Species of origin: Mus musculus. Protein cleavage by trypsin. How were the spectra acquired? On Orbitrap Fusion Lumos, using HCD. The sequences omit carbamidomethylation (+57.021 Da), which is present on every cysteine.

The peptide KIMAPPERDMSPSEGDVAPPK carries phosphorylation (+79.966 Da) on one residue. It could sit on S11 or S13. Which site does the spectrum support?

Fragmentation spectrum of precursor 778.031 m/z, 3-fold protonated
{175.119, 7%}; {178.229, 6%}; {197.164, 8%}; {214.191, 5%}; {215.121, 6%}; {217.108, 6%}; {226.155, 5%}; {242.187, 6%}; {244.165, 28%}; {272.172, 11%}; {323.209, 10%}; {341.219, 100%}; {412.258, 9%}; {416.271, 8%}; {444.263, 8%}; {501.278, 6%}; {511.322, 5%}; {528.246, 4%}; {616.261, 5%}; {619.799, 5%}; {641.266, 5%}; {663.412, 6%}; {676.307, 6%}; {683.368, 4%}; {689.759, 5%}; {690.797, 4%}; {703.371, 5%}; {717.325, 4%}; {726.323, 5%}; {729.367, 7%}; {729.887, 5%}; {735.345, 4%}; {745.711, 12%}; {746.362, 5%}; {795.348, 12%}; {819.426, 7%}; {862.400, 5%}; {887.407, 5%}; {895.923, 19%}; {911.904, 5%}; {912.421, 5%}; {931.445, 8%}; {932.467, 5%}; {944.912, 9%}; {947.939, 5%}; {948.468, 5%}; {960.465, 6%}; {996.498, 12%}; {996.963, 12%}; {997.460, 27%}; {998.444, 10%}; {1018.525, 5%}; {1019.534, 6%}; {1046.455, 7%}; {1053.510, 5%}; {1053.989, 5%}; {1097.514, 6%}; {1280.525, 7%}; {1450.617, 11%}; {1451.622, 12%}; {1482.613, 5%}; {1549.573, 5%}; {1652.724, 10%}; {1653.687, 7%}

Answer: S11 (KIMAPPERDMS(ph)PSEGDVAPPK). For b12++ at 717.325 and y10+ at 996.498, S11 gives a match and placement on S13 gives none.

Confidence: confident, 99%
Peak labels: 341.22 -> y3+ | 244.17 -> y2+ | 997.46 -> y19-H3PO4++ isotope | 895.92 -> y17-H3PO4++ | 996.50 -> y10+ | 996.96 -> y19-H3PO4++ | 323.21 -> y3-H2O+ | 412.26 -> y4+ | 944.91 -> y17++ | 444.26 -> b4+ | 931.45 -> y18-H3PO4++ | 416.27 -> a4+ | 242.19 -> b2+ | 726.32 -> internal PPERDM | 511.32 -> y5+ | 619.80 -> b11-H3PO4++ | 1053.51 -> y20-H3PO4++ | 862.40 -> b16-H3PO4++ | 214.19 -> a2+ | 226.16 -> y2-H2O+ | 683.37 -> y7+ | 717.33 -> b12++